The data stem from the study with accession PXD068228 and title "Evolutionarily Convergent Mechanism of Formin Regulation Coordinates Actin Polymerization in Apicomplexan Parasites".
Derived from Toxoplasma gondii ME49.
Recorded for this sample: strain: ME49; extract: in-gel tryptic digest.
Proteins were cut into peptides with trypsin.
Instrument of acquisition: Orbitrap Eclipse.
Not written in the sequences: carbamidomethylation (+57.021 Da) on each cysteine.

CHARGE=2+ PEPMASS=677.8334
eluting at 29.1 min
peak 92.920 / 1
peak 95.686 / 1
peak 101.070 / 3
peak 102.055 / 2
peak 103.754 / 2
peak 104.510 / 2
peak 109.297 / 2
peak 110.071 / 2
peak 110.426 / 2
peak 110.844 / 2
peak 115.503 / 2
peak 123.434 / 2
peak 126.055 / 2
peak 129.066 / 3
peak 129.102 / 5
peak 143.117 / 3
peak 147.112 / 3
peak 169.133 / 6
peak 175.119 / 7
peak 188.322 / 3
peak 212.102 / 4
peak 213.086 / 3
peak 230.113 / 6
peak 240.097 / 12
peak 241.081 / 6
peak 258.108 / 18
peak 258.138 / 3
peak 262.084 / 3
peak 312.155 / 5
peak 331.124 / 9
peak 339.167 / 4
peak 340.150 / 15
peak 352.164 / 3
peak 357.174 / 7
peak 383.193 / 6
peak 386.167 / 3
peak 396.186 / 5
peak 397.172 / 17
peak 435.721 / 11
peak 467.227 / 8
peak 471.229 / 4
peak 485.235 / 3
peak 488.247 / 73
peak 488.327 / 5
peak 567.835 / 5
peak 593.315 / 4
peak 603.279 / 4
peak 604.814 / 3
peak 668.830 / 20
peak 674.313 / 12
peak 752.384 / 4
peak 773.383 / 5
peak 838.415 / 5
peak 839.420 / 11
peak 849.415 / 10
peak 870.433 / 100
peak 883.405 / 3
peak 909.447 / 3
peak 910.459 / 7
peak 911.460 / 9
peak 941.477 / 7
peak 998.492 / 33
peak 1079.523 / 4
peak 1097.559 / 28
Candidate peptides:
  QEVGAPVADPSER (prob. 99%)
Modified residues: none; Elemental formula: C56H91N17O22; Precursor error: -0.2 ppm; Explained intensity: 76%; Protein's organism: Toxoplasma gondii; Observed mass: 1353.652 Da; Order taken from the database: Q1-E2, P10-E12
What each peak is:
a1 101.07
imm E 102.06
int(GA) 129.07
y1 175.12
int(DP) 213.09
a2 230.11
b2-H2O 240.10
b2-NH3 241.08
b2 258.11
b3-H2O 339.17
b3-NH3 340.15
b3 357.17
int(PVAD) 383.19
b4-H2O 396.19
b4-NH3 397.17
y8(2+) 435.72
b5-H2O 467.23
b5 485.24
y4 488.25
y5 603.28
prec-H2O(2+) 668.83
y6 674.31
b8 752.38
y7 773.38
b9-H2O 849.42
y8 870.43
y9 941.48
y10 998.49
y11 1097.56